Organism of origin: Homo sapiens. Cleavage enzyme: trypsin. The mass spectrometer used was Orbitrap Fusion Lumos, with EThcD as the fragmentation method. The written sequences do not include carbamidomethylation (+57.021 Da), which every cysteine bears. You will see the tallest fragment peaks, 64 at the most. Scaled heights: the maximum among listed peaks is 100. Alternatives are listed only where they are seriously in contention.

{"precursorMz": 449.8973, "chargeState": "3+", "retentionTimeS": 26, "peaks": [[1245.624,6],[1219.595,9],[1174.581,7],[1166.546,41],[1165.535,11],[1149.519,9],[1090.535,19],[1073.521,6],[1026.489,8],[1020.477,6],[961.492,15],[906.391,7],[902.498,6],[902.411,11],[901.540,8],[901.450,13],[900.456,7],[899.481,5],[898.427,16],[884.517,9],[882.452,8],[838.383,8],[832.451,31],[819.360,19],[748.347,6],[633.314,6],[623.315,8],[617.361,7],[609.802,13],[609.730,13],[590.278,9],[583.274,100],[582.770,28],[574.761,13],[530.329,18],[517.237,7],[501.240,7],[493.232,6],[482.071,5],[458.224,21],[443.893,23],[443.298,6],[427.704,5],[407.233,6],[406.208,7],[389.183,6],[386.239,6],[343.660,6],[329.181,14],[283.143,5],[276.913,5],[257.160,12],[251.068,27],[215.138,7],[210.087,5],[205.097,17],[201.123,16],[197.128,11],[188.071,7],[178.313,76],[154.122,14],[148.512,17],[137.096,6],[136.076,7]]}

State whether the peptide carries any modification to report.
No modifications to list.

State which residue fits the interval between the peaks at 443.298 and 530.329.
Gap: 87.031 | Match: serine (S) | Residue mass: 87.032

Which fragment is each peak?
590.278 y5, 748.347 y7, 517.237 z4, 819.360 z8, 906.391 z9, 329.181 b7^2+, 443.298 c4, 530.329 c5, 617.361 c6, 832.451 c9, 961.492 c10, 1090.535 c11, 609.802 c12^2+, 257.160 y2-H2O, 1020.477 z10+H, 1245.624 z12+H, 443.893 precursor-H2O^3+

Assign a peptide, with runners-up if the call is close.
SKPLSSGTGEEQK
Confidence in the match: firm
Lower-ranked matches: none close